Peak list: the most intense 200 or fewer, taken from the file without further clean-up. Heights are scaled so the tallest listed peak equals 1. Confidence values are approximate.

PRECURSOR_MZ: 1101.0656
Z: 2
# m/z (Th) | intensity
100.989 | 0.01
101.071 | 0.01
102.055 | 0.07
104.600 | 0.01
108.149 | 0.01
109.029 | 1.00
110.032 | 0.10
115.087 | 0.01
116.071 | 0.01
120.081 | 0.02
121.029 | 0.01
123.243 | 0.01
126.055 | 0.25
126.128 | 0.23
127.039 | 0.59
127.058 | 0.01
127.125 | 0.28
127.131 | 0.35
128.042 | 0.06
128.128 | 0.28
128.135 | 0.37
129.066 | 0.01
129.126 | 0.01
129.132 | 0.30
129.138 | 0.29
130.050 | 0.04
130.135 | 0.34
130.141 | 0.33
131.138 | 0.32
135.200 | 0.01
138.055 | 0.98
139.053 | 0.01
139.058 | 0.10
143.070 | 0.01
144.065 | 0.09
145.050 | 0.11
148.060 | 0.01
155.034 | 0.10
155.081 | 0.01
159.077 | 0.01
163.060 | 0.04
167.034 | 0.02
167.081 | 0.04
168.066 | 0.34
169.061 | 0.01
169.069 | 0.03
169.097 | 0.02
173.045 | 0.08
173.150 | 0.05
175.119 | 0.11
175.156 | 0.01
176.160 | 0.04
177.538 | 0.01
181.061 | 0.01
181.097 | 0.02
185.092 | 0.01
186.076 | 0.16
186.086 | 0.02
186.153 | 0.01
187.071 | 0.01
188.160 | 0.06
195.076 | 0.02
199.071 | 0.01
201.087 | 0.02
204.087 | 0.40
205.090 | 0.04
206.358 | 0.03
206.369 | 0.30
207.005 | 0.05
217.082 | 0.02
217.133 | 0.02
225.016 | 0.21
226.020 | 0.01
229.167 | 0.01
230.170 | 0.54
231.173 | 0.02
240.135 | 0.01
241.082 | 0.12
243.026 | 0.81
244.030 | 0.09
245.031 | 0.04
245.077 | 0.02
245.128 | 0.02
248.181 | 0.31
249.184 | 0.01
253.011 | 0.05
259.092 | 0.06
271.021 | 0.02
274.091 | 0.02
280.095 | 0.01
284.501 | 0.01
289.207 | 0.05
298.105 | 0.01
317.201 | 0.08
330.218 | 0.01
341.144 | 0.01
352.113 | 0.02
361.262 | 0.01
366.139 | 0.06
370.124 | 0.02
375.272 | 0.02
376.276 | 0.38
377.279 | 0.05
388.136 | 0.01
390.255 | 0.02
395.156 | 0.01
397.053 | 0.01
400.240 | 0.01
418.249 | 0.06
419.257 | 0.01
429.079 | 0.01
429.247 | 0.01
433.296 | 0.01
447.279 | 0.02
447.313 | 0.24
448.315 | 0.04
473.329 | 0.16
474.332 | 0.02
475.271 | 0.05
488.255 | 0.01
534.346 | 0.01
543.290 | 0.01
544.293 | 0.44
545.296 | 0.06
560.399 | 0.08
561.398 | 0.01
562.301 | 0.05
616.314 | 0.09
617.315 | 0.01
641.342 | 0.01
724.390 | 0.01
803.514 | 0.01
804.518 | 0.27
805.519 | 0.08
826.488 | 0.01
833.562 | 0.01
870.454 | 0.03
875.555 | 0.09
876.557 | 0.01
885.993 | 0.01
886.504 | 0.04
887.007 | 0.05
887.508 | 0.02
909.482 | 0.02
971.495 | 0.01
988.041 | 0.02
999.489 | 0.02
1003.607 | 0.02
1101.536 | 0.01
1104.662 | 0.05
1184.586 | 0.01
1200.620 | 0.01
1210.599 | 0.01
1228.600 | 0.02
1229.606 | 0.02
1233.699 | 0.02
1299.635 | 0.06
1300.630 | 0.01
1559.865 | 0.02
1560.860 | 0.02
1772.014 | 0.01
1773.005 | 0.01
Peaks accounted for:
101.071 → imm. Q
102.055 → imm. E
120.081 → imm. F
126.128 → tag reporter
127.125 → tag reporter
127.131 → tag reporter
128.128 → tag reporter
128.135 → tag reporter
129.126 → tag reporter
129.132 → tag reporter
129.138 → tag reporter
130.135 → tag reporter
130.141 → tag reporter
131.138 → tag reporter
230.170 → tag ion
231.173 → tag ion M+1
289.207 → a1
317.201 → b1
376.276 → y1
377.279 → y1 M+1
390.255 → a2
400.240 → b2-H2O
418.249 → b2
419.257 → b2 M+1
429.247 → internal APFI
447.279 → a3
447.313 → y2
448.315 → y2 M+1
475.271 → b3
544.293 → b4-H3PO4
545.296 → b4-H3PO4 M+1
560.399 → y3
561.398 → y3 M+1
641.342 → b5-H3PO4
804.518 → y5
805.519 → y5 M+1
870.454 → b7-H3PO4
875.555 → y6
876.557 → y6 M+1
999.489 → b8-H3PO4
1003.607 → y7
1104.662 → y8
1228.600 → b10-H3PO4
1229.606 → b10-H3PO4 M+1
1233.699 → y9
1299.635 → b11-H3PO4
1300.630 → b11-H3PO4 M+1
1559.865 → y12
1560.860 → y12 M+1
First choice: [+229.1629]-STGS[+79.9663]PTQETQAPFIAK[+229.1629], probability 85%; or [+229.1629]-STGSPT[+79.9663]QETQAPFIAK[+229.1629], probability 15%
The fragments leave the site open.
Mods: a TMT 6/10/11-plex tag on the N-terminus, phosphorylation on S4 and a TMT 6/10/11-plex tag on K16; Explained intensity: 43%; Bond coverage: 12 of 15; Measured neutral mass: 2200.117 Da

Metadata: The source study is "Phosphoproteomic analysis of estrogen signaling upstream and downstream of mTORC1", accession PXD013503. The material is from Homo sapiens. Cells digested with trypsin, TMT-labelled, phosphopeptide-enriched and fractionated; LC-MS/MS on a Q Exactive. For these measurements the instrument was Q Exactive.